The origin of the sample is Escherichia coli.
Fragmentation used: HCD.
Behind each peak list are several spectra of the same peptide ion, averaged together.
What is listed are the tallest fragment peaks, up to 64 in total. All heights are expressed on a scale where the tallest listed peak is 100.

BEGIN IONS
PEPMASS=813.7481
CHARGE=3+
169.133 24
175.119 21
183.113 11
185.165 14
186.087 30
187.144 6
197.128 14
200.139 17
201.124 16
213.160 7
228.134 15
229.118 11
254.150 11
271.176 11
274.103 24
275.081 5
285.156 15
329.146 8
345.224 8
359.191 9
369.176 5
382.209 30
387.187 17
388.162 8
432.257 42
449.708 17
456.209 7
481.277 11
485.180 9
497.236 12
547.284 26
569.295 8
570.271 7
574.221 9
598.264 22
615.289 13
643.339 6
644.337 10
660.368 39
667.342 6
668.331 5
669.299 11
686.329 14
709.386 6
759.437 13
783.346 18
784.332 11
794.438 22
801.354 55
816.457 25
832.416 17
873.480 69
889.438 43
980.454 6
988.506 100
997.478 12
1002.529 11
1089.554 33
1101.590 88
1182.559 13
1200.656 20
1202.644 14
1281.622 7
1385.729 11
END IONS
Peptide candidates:
1. (cam)-QVCNLADPVGQVID(cam)GGVLDSGLR: leaning, 80%
2. (cam)-QVCNLAD(cam)PVGQVIDGGVLDSGLR: doubtful, 20%
Protein match: Gamma-glutamyl phosphate reductase (proA, P07004) | Position in protein: 82-104 | Taxon: Escherichia coli
Peak annotations, taking the likeliest candidate: 873.480 y9 | 801.354 b7 | 432.257 y4 | 660.368 y6 | 186.087 b1 | 382.209 int PVGQ | 547.284 y5 | 816.457 y8 | 169.133 int PV-CO | 598.264 b5-NH3 | 175.119 y1 | 783.346 b7-H2O | 200.139 int NL-CO | 201.124 int LD-CO | 285.156 b2 | 228.134 int NL | 185.165 int VI-CO | 686.329 b6 | 197.128 int PV | 1182.559 b11 | 615.289 b5 | 759.437 y7 | 997.478 b9 | 254.150 int PVG | 481.277 int PVGQV | 1385.729 y13 | 271.176 y2-NH3 | 669.299 b6-NH3 | 229.118 int LD | 784.332 b7-NH3 | 485.180 b4-NH3 | 388.162 b3 | 345.224 y3 | 213.160 int VI | 1281.622 b12 | 643.339 y6-NH3 | 980.454 b9-NH3 | 369.176 int DPVG